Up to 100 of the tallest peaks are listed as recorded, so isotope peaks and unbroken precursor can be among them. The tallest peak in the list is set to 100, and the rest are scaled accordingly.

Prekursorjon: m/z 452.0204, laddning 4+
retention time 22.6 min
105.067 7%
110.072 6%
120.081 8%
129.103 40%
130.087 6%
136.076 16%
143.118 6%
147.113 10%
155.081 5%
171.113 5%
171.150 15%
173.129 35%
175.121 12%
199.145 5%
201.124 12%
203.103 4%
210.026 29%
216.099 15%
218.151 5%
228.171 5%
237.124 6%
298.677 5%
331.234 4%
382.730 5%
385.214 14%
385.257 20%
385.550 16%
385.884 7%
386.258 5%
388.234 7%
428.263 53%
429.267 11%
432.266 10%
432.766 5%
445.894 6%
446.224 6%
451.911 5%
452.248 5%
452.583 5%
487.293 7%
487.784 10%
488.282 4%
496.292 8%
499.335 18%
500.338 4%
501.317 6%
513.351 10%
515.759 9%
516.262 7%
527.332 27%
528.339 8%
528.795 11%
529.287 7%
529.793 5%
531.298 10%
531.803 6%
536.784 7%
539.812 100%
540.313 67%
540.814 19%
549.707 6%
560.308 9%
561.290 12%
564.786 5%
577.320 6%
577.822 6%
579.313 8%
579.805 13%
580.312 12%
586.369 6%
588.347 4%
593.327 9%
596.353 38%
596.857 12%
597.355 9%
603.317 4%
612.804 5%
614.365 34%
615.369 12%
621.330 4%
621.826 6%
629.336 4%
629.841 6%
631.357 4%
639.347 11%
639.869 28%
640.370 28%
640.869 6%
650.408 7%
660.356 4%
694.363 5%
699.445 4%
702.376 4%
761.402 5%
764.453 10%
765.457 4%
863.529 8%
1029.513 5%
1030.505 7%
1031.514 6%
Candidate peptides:
  RLTGVSISQVNHKPLR [firm]
Molecular formula: C78H137N27O22
Monoisotopic mass: 1804.0431 Da
Mass error: +5.2 ppm
Matched intensity: 59%
Bonds covered: 11 of 15
From protein: Flotillin-1 (FLOT1, O75955)
Protein positions: 410-425
Fragment ions:
175.121  y1 +R
385.257  y3 +PL
513.351  y4 +K
650.408  y5 +H
764.453  y6 +N
382.730  y6++
863.529  y7 +V
432.266  y7++
496.292  y8++ +Q
539.812  y9++ +S
596.353  y10++ +I
639.869  y11++ +S
428.263  b4
527.332  b5 +V
614.365  b6 +S
487.784  y8-NH3++
531.298  y9-NH3++
631.357  y11-NH3++
298.677  b6-H2O++
499.335  a5
586.369  a6
173.129  internal SI-CO
201.124  internal SI
216.099  internal SQ
110.072  imm H
386.258  y3 isotope
429.267  b4 isotope
432.766  y7++ isotope
488.282  y8-NH3++ isotope
500.338  a5 isotope
528.339  b5 isotope
531.803  y9-NH3++ isotope
540.313  y9++ isotope
540.814  y9++ 2nd isotope
596.857  y10++ isotope
597.355  y10++ 2nd isotope
615.369  b6 isotope
640.370  y11++ isotope
640.869  y11++ 2nd isotope
765.457  y6 isotope

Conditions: Species: Homo sapiens. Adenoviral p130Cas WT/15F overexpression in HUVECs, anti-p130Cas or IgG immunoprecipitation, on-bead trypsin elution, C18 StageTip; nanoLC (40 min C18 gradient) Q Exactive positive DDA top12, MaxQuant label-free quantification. For these spectra the fragmentation method was HCD.